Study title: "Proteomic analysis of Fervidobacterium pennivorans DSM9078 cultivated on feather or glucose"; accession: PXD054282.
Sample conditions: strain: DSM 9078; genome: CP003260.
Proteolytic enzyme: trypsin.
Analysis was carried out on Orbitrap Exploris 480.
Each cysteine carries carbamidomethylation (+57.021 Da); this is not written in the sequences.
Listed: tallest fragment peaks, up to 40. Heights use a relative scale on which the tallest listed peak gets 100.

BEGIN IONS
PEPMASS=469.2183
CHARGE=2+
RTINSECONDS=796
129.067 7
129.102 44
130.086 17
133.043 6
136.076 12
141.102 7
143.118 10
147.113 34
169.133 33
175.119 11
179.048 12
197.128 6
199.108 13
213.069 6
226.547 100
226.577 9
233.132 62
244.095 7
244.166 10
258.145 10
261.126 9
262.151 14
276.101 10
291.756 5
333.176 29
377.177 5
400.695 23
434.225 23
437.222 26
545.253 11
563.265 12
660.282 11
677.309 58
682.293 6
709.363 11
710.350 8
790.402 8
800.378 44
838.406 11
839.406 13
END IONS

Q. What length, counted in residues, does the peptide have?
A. A total of 8 residues.

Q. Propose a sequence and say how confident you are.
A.
#1 M(ox)LNETGEK: confident, 99%

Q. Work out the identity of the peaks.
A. 129.10 = y1-H2O; 130.09 = y1-NH3; 147.11 = y1; 197.13 = b2-CH4SO; 233.13 = a2; 258.15 = y2-H2O; 261.13 = b2; 333.18 = y3; 434.23 = y4; 437.22 = parent-CH4SO^2; 545.25 = y5-H2O; 563.27 = y5; 660.28 = y6-NH3; 677.31 = y6; 790.40 = y7

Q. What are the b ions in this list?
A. b2.

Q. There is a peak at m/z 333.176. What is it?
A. Assignment for m/z 333.176: y3, i.e. the last 3 residues (GEK), charge 1+.

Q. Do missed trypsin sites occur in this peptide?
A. Zero.